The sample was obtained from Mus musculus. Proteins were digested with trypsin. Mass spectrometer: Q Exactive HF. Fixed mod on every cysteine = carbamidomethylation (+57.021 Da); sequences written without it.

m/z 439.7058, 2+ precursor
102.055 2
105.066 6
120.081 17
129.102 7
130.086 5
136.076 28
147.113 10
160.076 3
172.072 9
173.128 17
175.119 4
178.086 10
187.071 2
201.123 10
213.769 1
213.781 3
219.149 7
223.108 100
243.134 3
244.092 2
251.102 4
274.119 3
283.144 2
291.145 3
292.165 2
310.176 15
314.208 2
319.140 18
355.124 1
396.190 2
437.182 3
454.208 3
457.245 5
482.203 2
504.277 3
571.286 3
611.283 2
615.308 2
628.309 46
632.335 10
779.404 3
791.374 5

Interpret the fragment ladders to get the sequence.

Neutral mass 877.397 Da (precursor m/z 439.7058, 2+).

Stepping through the y ions from the C-terminus, beginning from water plus a proton (19.018):
y1 147.113: +128.095 = K
y2 310.176: +163.063 = Y
y3 457.245: +147.069 = F
y4 571.286: +114.041 = N
y5 628.309: +57.023 = G
y6 791.374: +163.065 = Y
Last y ion to whole peptide (MH+): 87.03 = S

Match: SYGNFYK, calculated mass 877.397 Da.

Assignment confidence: confident
Peak labels: 120.08: imm. F, 129.10: y1-H2O+, 130.09: y1-NH3+, 136.08: imm. Y, 147.11: y1+, 172.07: internal-GN, 223.11: a2+, 251.10: b2+, 292.17: y2-H2O+, 310.18: y2+, 319.14: internal-GNF, 396.19: y6++, 457.25: y3+, 482.20: internal-YGNF, 571.29: y4+, 611.28: y5-NH3+, 628.31: y5+, 791.37: y6+